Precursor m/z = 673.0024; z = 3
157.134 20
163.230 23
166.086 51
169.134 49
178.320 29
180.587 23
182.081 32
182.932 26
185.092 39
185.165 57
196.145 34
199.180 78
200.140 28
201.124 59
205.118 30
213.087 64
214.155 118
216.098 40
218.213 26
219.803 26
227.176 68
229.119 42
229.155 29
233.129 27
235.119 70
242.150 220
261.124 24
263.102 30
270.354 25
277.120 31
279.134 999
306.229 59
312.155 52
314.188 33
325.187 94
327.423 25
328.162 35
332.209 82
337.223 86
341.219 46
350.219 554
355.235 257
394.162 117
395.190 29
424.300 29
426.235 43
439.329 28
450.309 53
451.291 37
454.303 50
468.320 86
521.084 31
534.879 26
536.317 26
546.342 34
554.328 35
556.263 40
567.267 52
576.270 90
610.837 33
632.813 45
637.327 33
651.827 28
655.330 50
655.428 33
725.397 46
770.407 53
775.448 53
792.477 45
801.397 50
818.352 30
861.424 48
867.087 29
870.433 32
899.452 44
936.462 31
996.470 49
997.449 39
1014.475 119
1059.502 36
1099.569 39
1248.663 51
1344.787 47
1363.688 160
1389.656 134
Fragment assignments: 182.081: y1, 279.134: y2, 394.162: y3, 350.219: b3, 546.342: b5, 775.448: b7, 1248.663: b11, 1363.688: b12, 261.124: y2-H2O, 332.209: b3-H2O, 861.424: b15-NH3 2+, 185.165: a2, 325.187: internal PVQ, 426.235: internal PVQT, 554.328: internal PVQTK
Proposed sequence: VLHPVQTKSEEDIFDPY (very strong)
Mods: none; Molecular formula: C92H137N21O30; Species: Caenorhabditis elegans; Precursor neutral mass: 2015.985 Da; Order not shown by the fragments: V1-H3, P4-V5, Q6-T7, K8-E11, I13-F14

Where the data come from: The biological source of the sample is Caenorhabditis elegans. Sample details: strain: syp-4::ha(ie29); gfp::cosa-1(meIs8); genotype: HA-tagged SYP-4, GFP-tagged COSA-1; material: meiotic nuclei from germline; time: young adult (48 hours after L1); medium: peptone-enriched nematode growth medium with E. coli OP50; treatment: bait: anti-HA antibody (SYP-4::HA); extract: anti-HA immunoprecipitation, in-gel digestion. Proteolytic enzyme: chymotrypsin.